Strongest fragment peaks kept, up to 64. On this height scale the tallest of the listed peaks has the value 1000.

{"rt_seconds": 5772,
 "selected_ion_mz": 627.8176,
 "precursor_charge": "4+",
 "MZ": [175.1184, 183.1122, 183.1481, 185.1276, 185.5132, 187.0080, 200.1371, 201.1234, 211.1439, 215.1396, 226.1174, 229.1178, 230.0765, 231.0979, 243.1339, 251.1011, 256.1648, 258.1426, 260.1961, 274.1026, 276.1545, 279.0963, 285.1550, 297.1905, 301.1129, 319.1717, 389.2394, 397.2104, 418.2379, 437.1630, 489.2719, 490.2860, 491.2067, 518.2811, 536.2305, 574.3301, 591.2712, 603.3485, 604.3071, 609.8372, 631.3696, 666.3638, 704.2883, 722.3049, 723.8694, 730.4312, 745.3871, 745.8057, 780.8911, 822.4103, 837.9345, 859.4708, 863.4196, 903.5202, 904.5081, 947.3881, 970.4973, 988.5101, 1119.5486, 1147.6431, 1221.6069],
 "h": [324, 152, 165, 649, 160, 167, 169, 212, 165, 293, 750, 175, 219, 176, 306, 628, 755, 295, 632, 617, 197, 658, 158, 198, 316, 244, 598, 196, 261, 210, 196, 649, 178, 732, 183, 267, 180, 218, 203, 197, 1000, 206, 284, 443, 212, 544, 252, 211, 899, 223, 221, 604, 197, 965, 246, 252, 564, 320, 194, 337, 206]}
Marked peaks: 260.1961 y(2) +IK; 389.2394 y(3) +E; 490.2860 y(4) +T; 903.5202 y(9); 666.3638 y(13)²⁺; 723.8694 y(14)²⁺ +D; 780.8911 y(15)²⁺ +N; 274.1026 b(3) +SAD; 437.1630 b(4) +Y; 536.2305 b(5) +V; 722.3049 b(7) +EG; 704.2883 b(7)-H2O; 301.1129 int. NDA
Rank 1: SADYVEGLINDANDKGATALTEIK
Confidence in the match: high, 90%
Chemical formula: C107H174N28O41; Calculated mass: 2507.2391 Da; Intensity explained: 29%; Cleavages seen: 11 of 23; Source protein: NADP-dependent glyceraldehyde-3-phosphate dehydrogenase (IGS65_004625, A0AAX1K4Y0); Position in protein: 330-353; Species: Streptococcus mutans; Measured neutral mass: 2507.241 Da

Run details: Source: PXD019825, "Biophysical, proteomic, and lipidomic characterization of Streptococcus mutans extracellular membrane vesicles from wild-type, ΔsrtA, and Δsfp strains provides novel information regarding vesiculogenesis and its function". Sample origin: Streptococcus mutans serotype C. Recorded for this sample: material: cytoplasmic membrane; medium: Terleckyj defined medium; genotype: srtA deletion. Proteins were proteolysed with trypsin. Instrument for these spectra: Q Exactive HF.